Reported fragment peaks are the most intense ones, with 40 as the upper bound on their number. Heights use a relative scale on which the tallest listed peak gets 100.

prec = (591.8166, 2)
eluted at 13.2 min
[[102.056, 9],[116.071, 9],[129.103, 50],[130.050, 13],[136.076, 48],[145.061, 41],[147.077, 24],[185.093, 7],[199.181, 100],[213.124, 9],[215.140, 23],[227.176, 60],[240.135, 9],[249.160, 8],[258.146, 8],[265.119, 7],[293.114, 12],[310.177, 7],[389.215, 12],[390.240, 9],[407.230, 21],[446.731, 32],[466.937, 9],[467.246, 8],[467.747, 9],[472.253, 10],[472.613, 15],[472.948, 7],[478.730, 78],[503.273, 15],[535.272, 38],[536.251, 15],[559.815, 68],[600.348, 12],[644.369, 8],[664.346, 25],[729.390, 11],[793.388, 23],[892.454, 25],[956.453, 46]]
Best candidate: LLYEKM[Oxidation]KGGQ
Probability correct: 0.99
Molecular formula: C52H87N13O16S; Share of listed intensity explained: 75%; Protein's organism: Mus musculus; Measured neutral mass: 1181.619 Da
What each peak is:
[[102.056, 9] [immonium E],[116.071, 9] [?],[129.103, 50] [?],[130.050, 13] [y1-NH3+],[136.076, 48] [immonium Y],[145.061, 41] [?],[147.077, 24] [y1+],[185.093, 7] [?],[199.181, 100] [a2+],[213.124, 9] [?],[215.140, 23] [?],[227.176, 60] [b2+],[240.135, 9] [int(EK-H2O)],[249.160, 8] [?],[258.146, 8] [int(EK)],[265.119, 7] [int(YE-CO)],[293.114, 12] [int(YE)],[310.177, 7] [?],[389.215, 12] [y4+],[390.240, 9] [b3+],[407.230, 21] [?],[446.731, 32] [y8-CH4SO++],[466.937, 9] [?],[467.246, 8] [?],[467.747, 9] [?],[472.253, 10] [y5-CH4SO+],[472.613, 15] [?],[472.948, 7] [?],[478.730, 78] [y8++],[503.273, 15] [y9-CH4SO++],[535.272, 38] [y9++],[536.251, 15] [y5+],[559.815, 68] [p-CH4SO++],[600.348, 12] [y6-CH4SO+],[644.369, 8] [?],[664.346, 25] [y6+],[729.390, 11] [y7-CH4SO+],[793.388, 23] [y7+],[892.454, 25] [y8-CH4SO+],[956.453, 46] [y8+]]

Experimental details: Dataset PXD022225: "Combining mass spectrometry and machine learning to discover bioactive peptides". The sample comes from Mus musculus. The spectra come from peptides that were not subjected to protease digestion. Fragmentation type: HCD.